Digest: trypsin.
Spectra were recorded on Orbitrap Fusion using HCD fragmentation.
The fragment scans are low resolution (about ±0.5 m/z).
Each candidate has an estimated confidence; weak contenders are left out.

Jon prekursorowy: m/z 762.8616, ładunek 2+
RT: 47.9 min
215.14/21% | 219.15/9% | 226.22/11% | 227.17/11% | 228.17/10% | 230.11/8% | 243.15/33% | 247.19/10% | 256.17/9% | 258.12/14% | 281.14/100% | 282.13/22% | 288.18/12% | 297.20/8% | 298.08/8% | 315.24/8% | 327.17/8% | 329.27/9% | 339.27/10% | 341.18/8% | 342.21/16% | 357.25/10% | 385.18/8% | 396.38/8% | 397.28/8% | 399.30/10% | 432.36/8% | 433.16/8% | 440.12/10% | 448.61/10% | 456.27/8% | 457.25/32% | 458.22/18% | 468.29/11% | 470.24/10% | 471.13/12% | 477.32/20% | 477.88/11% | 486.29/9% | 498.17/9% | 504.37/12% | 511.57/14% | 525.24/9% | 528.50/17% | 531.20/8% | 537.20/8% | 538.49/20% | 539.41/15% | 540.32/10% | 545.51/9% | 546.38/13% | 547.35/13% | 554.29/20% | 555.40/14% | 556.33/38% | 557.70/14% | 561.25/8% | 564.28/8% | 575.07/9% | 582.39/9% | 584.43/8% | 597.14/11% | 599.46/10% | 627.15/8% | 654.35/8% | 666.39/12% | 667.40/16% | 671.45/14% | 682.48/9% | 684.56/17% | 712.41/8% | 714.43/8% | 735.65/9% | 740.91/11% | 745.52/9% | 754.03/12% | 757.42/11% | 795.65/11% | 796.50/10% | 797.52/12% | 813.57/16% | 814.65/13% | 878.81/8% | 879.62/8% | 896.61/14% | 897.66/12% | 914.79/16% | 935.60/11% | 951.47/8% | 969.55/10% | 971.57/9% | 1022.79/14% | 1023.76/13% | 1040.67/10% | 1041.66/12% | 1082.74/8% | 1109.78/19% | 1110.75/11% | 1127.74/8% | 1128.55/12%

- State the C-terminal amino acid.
  D, that is, aspartate.

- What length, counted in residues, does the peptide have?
  Residues: 14.

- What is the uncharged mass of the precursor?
  First m/z − 1.00728, then × 2: 1523.709 Da.

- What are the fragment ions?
  215.14 is b2+ | 281.14 is y2+ | 329.27 is b3+ | 457.25 is b4+ | 554.29 is y5+ | 556.33 is b5+ | 666.39 is b6-H2O+ | 667.40 is b6-NH3+ | 712.41 is y7+ | 754.03 is parent-H2O++ | 951.47 is y9-H2O+ | 969.55 is y9+ | 971.57 is b9+ | 1128.55 is b11-NH3+

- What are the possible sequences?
    TINQVQETGSSVFD | 99%

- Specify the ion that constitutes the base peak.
  The signal at m/z 281.14 is annotated y2+: the last 2 residues (FD), charge 1+.

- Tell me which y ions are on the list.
  y2, y5, y7 and y9.

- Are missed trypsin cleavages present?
  No, none.

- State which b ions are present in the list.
  b2, b3, b4, b5 and b9.